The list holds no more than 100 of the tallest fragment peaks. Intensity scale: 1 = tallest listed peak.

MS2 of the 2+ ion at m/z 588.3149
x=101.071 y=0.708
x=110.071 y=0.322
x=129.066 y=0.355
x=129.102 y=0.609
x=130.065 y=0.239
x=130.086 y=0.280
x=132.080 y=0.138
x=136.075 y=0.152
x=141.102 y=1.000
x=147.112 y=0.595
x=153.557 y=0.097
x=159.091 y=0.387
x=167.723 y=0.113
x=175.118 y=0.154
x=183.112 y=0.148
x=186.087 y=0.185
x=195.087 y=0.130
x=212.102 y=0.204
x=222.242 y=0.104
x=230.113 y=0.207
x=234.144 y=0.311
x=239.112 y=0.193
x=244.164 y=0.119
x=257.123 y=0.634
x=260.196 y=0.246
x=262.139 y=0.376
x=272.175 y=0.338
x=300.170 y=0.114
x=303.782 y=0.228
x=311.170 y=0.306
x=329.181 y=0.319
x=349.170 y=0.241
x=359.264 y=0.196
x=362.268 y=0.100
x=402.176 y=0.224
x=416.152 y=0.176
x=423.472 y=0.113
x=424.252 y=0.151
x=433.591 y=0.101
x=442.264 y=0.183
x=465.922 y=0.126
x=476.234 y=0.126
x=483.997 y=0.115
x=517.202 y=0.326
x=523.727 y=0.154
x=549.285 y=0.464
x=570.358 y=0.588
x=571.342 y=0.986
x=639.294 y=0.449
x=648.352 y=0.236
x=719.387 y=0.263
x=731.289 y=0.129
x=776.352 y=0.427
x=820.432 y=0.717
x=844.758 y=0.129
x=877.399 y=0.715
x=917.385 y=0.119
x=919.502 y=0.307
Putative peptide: AGQVTAVSLDSK
Estimated confidence: 0.99
Lower-ranked matches: none found
Mods: none | Molecular formula: C49H86N14O19 | Calculated monoisotopic mass: 1174.6194 Da | Error: -3.5 ppm | Bond coverage: 9 of 11 | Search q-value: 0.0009 | Residues the ladder does not order: A1-G2, S8-L9
Ions assigned: 101.071 = a2+, 129.066 = b2+, 129.102 = y1-H2O+, 130.086 = y1-NH3+, 147.112 = y1+, 234.144 = y2+, 239.112 = b3-H2O+, 257.123 = b3+, 311.170 = internal-QVT-H2O, 329.181 = internal-QVT, 349.170 = y3+, 549.285 = y5+, 648.352 = y6+, 719.387 = y7+, 820.432 = y8+, 919.502 = y9+

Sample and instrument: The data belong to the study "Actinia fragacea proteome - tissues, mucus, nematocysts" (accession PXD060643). Species sampled: Actinia fragacea. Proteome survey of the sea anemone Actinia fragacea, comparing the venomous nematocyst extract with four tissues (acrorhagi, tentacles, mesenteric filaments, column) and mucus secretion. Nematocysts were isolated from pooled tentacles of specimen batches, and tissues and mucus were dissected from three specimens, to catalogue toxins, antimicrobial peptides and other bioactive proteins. Recorded for this sample: extract: SDT buffer protein extract, trypsin digest. The peptides result from digestion with trypsin. Run on Q Exactive HF, fragmented with HCD.